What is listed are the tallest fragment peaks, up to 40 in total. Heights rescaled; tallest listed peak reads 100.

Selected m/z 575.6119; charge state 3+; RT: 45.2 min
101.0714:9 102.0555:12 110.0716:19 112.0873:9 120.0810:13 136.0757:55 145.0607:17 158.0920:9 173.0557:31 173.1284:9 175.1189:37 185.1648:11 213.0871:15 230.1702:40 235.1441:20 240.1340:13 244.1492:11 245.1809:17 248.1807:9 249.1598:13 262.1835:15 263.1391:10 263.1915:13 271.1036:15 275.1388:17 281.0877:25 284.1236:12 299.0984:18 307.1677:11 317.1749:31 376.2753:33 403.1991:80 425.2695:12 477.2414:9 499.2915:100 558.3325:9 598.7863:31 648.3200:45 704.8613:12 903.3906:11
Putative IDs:
1. GDGSIVYLDGDRTNSR, probability 99%
PTMs: none | Calculated mass: 1723.8125 Da | Precursor mass error: +0.8 ppm | Share of listed intensity explained: 49% | Source protein: Deubiquitinating protein VCPIP1 (Vcpip1, Q8CDG3) | Residues: 550-565 | Order taken from the database: G1-D2, G3-S4, Y7-D9, G10-D11, T13-S15
Labelled peaks: y(1)+ +R = 175.1189, y(4)+ +TNS = 477.2414, y(5)++ +R = 317.1749, y(7)++ +GD = 403.1991, y(10)++ +YLD = 598.7863, y(11)++ +V = 648.3200, y(12)++ +I = 704.8613, b(2)+ +GD = 173.0557, y(1)-NH3+ = 158.0920, y(8)-NH3+ = 903.3906, b(4)-H2O+ = 299.0984, a(2)+ = 145.0607, int. VY-CO = 235.1441, int. VY = 263.1391, Imm-R-NH3 = 112.0873, Imm-Y = 136.0757

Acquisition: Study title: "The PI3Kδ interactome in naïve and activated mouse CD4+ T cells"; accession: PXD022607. Organism(s): Mus musculus. Conditions of this sample: material: CD4+ T cell blasts; extract: streptavidin affinity purification; mixed: p110δ-AviTag vs control pull-down, unstimulated vs TCR-stimulated. Peptides were produced with trypsin as the protease. Acquisition: HCD on Q Exactive Plus.